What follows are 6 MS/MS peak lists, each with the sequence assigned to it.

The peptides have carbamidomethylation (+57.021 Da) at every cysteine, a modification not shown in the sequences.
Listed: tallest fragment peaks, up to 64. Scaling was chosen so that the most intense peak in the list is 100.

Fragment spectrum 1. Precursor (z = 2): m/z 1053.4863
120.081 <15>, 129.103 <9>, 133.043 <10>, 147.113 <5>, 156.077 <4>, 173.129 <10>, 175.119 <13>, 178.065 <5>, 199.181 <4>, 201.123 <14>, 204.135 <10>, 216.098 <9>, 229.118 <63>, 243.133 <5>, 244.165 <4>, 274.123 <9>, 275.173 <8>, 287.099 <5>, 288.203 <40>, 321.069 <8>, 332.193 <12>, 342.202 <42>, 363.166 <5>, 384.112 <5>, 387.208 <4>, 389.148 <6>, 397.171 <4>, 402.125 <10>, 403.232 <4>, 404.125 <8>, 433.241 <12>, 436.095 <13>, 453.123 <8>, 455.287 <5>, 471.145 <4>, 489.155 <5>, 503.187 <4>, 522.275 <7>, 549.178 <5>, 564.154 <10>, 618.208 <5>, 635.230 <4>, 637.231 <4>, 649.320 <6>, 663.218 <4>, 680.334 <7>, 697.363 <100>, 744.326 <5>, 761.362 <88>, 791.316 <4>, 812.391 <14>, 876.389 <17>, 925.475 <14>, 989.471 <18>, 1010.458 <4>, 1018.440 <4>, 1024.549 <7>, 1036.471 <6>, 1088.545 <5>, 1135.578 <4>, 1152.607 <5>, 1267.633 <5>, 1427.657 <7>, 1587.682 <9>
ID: VELLCCDQVLDPNM[Oxidation]DLR
Confidence: confident
Mods: oxidation on M14
Formula: C86H144N24O31S3
Error: -0.5 ppm
Residues whose order the peaks leave open: V1-E2, C5-Q8, P12-M14
Fragment matches:
697.363	y(6)-CH4SO
761.362	y(6)
229.118	b(2)
342.202	b(3)
288.203	y(2)
989.471	y(8)
876.389	y(7)
925.475	y(8)-CH4SO
201.123	a(2)
812.391	y(7)-CH4SO
436.095	internal-CCD
175.119	y(1)
564.154	internal-CCDQ
133.043	immonium C(cam)
1587.682	y(13)-CH4SO
274.123	internal-LC
404.125	internal-CDQ
321.069	internal-CC
1427.657	y(12)-CH4SO
1024.549	y(9)-CH4SO
455.287	b(4)
1267.633	y(11)-CH4SO
549.178	internal-LCCD
1088.545	y(9)
243.133	internal-EL
1152.607	y(10)-CH4SO
503.187	internal-CDQV
387.208	internal-LLC
403.232	y(3)
1018.440	b(8)

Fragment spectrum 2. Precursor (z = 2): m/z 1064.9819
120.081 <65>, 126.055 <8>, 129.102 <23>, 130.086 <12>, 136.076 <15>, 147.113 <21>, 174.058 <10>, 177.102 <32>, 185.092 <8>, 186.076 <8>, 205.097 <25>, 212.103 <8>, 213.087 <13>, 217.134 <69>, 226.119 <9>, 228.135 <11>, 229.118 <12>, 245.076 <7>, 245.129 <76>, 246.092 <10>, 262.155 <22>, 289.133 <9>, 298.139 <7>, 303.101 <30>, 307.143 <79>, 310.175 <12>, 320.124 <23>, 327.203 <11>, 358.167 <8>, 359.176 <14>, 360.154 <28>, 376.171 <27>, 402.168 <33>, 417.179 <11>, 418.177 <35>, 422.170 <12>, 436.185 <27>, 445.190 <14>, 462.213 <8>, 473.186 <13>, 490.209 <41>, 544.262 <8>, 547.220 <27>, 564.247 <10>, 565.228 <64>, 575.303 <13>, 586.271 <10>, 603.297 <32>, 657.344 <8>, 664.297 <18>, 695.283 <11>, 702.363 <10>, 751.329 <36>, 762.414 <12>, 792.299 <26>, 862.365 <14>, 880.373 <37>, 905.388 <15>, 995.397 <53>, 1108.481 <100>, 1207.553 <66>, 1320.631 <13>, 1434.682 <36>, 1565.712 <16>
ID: GFDPFMNLVLDESVEECK
Confidence: confident
Mods: only the fixed ones
Formula: C93H141N21O32S2
Error: -0.0 ppm
Residues whose order the peaks leave open: G1-F2
Fragment matches:
1108.481	y(9)
307.143	y(2)
245.129	internal-PF
217.134	internal-PF-CO
1207.553	y(10)
120.081	immonium F
565.228	y(4)
995.397	y(8)
490.209	internal-PFMN
880.373	y(7)
751.329	y(6)
1434.682	y(12)
418.177	y(3)-H2O
177.102	a(2)
603.297	internal-PFMNL
360.154	internal-FDP
547.220	y(4)-H2O
376.171	internal-PFM
436.185	y(3)
792.299	b(7)-NH3
205.097	b(2)
129.102	y(1)-H2O
320.124	b(3)
147.113	y(1)
664.297	y(5)
1565.712	y(13)
862.365	y(7)-H2O
359.176	internal-MNL
445.190	internal-LDES
1320.631	y(11)
213.087	internal-DP
229.118	internal-LD
130.086	y(1)-NH3
228.135	internal-NL
417.179	b(4)
327.203	internal-NLV
695.283	b(6)
702.363	internal-PFMNLV
246.092	internal-MN
564.247	b(5)
289.133	y(2)-H2O
185.092	internal-DP-CO
245.076	internal-DE

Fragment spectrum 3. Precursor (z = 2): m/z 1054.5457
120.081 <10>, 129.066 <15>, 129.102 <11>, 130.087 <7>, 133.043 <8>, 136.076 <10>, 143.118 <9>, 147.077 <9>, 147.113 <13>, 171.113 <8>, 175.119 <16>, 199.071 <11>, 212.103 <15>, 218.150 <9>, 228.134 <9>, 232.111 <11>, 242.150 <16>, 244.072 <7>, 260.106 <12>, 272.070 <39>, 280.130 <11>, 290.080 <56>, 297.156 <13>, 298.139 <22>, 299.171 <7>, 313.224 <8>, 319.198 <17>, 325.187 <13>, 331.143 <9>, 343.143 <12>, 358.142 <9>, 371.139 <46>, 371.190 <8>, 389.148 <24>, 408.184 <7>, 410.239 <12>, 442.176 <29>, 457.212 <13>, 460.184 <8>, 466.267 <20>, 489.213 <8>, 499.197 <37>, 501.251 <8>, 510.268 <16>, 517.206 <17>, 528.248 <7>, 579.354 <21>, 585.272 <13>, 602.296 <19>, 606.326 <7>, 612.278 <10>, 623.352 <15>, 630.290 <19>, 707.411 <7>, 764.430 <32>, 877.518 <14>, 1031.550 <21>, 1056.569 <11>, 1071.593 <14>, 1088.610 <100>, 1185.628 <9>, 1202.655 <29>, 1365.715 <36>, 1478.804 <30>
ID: ECVAGIIYNPNLGQLFTAK
Confidence: confident
Mods: only the fixed ones
Formula: C95H150N24O28S
Error: -0.2 ppm
Residues whose order the peaks leave open: E1-C2, P10-N11
Fragment matches:
1088.610	y(10)
290.080	b(2)
371.139	b(3)-H2O
272.070	b(2)-H2O
499.197	b(5)-H2O
1365.715	y(12)
764.430	y(7)
1478.804	y(13)
1202.655	y(11)
442.176	b(4)-H2O
389.148	b(3)
579.354	y(5)
466.267	y(4)
602.296	a(6)
630.290	b(6)
319.198	y(3)
517.206	b(5)
242.150	internal-QL
510.268	internal-PNLGQ
212.103	internal-NP
623.352	internal-PNLGQL
129.066	internal-AG
1071.593	y(10)-NH3
877.518	y(8)
325.187	internal-PNL
147.113	y(1)
260.106	internal-CV
129.102	y(1)-H2O
232.111	internal-CV-CO
612.278	b(6)-H2O
120.081	immonium F
136.076	immonium Y
228.134	internal-NL
218.150	y(2)
1185.628	y(11)-NH3
143.118	internal-VA-CO
331.143	internal-CVA
460.184	b(4)
171.113	internal-VA
489.213	a(5)
133.043	immonium C(cam)
299.171	internal-LGQ
130.087	y(1)-NH3
707.411	y(6)

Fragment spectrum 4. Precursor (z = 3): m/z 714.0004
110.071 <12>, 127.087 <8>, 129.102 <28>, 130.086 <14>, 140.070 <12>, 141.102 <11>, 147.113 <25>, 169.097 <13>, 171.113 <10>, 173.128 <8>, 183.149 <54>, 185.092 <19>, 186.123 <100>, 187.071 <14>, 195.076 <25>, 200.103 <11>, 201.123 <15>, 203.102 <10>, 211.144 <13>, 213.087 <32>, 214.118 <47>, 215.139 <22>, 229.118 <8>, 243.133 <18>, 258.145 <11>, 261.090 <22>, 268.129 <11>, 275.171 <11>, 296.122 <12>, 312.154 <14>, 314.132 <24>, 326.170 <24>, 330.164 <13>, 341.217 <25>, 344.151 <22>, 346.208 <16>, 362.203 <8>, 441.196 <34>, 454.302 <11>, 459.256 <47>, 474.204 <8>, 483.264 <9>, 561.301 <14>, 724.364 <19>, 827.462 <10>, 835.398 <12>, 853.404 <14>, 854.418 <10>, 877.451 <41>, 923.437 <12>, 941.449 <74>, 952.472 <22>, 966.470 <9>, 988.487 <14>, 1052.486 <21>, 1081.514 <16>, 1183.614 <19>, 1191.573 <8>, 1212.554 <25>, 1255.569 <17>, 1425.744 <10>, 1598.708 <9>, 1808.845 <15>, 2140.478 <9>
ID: ETTPIDDLGEQPTM[Oxidation]HPSQK
Confidence: fairly confident
Mods: oxidation on M14
Formula: C89H142N24O35S
Error: +0.2 ppm
Residues whose order the peaks leave open: E1-T3, P4-I5, D6-L8, G9-Q11, P12-H15
Fragment matches:
941.449	y(8)
459.256	y(4)
877.451	y(8)-CH4SO
441.196	internal-PIDD
213.087	b(2)-H2O
129.102	y(1)-H2O
147.113	y(1)
314.132	b(3)-H2O
326.170	internal-PID
1052.486	y(9)-NH3
1255.569	y(11)
1808.845	y(16)
130.086	y(1)-NH3
923.437	y(8)-H2O
110.071	immonium H
258.145	y(2)-NH3
275.171	y(2)
203.102	a(2)
1598.708	y(14)
1191.573	y(11)-CH4SO
362.203	y(3)
474.204	internal-QPTM[Oxidation]

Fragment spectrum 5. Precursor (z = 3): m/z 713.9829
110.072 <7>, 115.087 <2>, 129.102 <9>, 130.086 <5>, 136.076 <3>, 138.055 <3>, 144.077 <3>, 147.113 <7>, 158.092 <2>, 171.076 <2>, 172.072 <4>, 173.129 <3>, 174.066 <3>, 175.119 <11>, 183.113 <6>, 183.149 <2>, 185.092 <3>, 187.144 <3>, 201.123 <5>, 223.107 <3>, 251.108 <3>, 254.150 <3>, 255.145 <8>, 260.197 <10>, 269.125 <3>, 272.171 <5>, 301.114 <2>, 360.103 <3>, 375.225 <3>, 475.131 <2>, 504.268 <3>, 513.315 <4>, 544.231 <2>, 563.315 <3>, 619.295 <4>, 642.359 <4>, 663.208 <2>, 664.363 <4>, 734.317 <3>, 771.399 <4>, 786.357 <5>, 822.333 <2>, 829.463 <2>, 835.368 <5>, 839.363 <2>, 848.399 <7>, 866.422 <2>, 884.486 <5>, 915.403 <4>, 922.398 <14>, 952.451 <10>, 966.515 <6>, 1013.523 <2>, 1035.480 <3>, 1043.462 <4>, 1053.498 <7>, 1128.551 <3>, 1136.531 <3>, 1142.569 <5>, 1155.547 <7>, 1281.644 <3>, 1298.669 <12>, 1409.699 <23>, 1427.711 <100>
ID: NGEDRPSTM[Oxidation]TLSTDDEDLK
Confidence: confident
Mods: oxidation on M9
Formula: C84H138N24O39S
Error: -0.2 ppm
Residues whose order the peaks leave open: N1-G2, D4-M9
Fragment matches:
922.398	y(8)
260.197	y(2)
129.102	y(1)-H2O
147.113	y(1)
835.368	y(7)
130.086	y(1)-NH3
172.072	b(2)
619.295	y(5)
375.225	y(3)
734.317	y(6)
1035.480	y(9)
144.077	a(2)
1136.531	y(10)
504.268	y(4)
544.231	b(10)-H2O++
301.114	b(3)
839.363	b(8)-H2O

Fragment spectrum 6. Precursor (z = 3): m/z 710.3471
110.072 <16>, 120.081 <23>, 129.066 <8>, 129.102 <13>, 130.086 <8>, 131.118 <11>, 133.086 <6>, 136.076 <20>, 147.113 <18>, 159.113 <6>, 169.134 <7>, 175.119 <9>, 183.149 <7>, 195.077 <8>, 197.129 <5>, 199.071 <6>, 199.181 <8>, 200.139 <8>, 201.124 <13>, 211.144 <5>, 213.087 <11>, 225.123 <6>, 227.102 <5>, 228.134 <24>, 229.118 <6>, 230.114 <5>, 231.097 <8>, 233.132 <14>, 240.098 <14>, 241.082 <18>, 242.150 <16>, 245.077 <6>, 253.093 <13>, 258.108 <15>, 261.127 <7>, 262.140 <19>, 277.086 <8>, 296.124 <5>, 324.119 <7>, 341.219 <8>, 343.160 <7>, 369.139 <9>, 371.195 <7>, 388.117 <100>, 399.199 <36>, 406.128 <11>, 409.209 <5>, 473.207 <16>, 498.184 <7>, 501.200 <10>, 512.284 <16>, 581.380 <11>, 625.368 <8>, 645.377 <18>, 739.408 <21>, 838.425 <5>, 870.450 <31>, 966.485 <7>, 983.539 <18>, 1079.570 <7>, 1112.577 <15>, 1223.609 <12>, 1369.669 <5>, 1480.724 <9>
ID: EEM[Oxidation]ILQEQELMNLLHDK
Confidence: confident
Mods: oxidation on M3
Formula: C90H149N23O32S2
Error: +0.7 ppm
Residues whose order the peaks leave open: E1-M3, I4-Q6, E7-Q8
Fragment matches:
388.117	b(3)-H2O
399.199	y(3)
870.450	y(7)
228.134	internal-NL
739.408	y(6)
262.140	y(2)
983.539	y(8)
241.082	b(2)-H2O
147.113	y(1)
512.284	y(4)
242.150	internal-LQ
110.072	immonium H
258.108	internal-QE
1112.577	y(9)
233.132	internal-M[Oxidation]I-CO
240.098	internal-QE-H2O
129.102	y(1)-H2O
253.093	internal-HD
1223.609	y(10)-NH3
406.128	b(3)
501.200	b(4)-H2O
277.086	internal-EM[Oxidation]
130.086	y(1)-NH3
341.219	internal-NLL
231.097	a(2)
625.368	y(5)
200.139	internal-NL-CO
261.127	internal-M[Oxidation]I
371.195	internal-LQE
230.114	internal-QE-CO
1369.669	y(11)

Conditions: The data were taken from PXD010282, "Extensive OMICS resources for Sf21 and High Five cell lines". The study covers Spodoptera frugiperda and Trichoplusia ni. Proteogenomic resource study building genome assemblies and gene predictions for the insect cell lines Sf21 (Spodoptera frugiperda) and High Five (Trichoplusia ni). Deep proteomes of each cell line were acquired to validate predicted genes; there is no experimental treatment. Proteolysis was carried out with trypsin. Fragments with a clear isotope pattern were recalculated as singly charged ions.